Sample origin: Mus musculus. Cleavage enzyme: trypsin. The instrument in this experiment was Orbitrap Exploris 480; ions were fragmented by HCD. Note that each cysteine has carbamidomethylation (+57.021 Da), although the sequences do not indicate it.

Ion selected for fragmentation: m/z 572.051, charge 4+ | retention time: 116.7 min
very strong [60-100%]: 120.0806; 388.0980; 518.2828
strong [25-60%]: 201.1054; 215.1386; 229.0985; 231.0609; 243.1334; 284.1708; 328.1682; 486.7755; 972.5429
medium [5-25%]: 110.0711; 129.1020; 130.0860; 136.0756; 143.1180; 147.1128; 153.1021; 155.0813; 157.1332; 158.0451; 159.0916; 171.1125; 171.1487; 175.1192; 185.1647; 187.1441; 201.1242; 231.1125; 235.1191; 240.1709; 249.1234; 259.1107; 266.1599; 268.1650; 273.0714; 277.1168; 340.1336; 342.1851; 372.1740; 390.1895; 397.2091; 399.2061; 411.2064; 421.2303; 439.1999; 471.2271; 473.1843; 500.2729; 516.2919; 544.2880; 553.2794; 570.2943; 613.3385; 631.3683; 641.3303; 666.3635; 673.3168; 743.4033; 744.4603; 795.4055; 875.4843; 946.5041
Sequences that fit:
1. IEPMVAPGIEFEPMLIPHHK (prob. 99%)
PTMs: none
Theoretical neutral mass: 2284.1748 Da
Backbone bonds with an ion: 12 of 19
Protein: Triacylglycerol hydrolase DDHD2 (Ddhd2, Q80Y98)
Position in protein: 536-555
Organism: Mus musculus
Matched peaks: 147.11 is y1+, 284.17 is y2+, 421.23 is y3+, 518.28 is y4+, 631.37 is y5+, 875.48 is y7+, 972.54 is y8+, 486.78 is y8++, 243.13 is b2+, 471.23 is b4+, 570.29 is b5+, 641.33 is b6+, 795.41 is b8+, 129.10 is y1-H2O+, 130.09 is y1-NH3+, 266.16 is y2-H2O+, 500.27 is y4-H2O+, 215.14 is a2+, 613.34 is a6+, 143.12 is int. VA-CO, 155.08 is int. PG, 171.11 is int. VA, 201.11 is int. PM-CO, 229.10 is int. PM, 235.12 is int. PH, 249.12 is int. EF-CO, 268.17 is int. VAP, 277.12 is int. EF, 328.17 is int. PMV, 342.19 is int. PML, 397.21 is int. PGIE, 399.21 is int. PMVA, 553.28 is int. PMVAPG, 673.32 is int. PGIEFE, 110.07 is immonium H, 120.08 is immonium F